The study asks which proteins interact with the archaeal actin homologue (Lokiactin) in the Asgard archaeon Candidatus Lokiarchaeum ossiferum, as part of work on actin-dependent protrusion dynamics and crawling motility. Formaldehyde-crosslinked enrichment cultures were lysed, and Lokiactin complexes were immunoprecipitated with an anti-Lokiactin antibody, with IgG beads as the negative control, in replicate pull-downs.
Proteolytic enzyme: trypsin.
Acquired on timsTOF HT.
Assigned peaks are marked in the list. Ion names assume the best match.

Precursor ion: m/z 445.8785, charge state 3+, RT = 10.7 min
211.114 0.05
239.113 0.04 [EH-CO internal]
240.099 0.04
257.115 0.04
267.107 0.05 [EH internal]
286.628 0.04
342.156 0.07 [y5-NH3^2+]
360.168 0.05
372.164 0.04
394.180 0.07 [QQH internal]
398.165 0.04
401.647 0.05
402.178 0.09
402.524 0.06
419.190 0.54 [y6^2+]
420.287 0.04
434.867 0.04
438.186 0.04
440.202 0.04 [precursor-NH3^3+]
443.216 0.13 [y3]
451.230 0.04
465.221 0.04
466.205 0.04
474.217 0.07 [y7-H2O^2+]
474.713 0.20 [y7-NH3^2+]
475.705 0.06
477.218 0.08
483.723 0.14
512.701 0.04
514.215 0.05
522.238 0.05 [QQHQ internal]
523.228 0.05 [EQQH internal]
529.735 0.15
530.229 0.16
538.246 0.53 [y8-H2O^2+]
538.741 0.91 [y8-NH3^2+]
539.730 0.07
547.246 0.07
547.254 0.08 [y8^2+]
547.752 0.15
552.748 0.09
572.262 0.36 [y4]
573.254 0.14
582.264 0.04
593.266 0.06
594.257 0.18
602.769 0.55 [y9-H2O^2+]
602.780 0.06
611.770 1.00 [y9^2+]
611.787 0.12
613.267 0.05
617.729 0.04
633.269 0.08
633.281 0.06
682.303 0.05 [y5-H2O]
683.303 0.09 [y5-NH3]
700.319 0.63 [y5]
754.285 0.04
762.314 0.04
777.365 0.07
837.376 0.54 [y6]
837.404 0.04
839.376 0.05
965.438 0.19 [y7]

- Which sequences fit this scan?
  - IEQQHQEHMR: 99%

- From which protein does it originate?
  Uncharacterized protein (NEF87_003829, A0ABY6HVL2), residues 494 to 503.

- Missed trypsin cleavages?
  Zero.

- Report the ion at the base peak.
  m/z 611.770 is identified as y9^2+, representing the last 9 residues (EQQHQEHMR), charge 2+.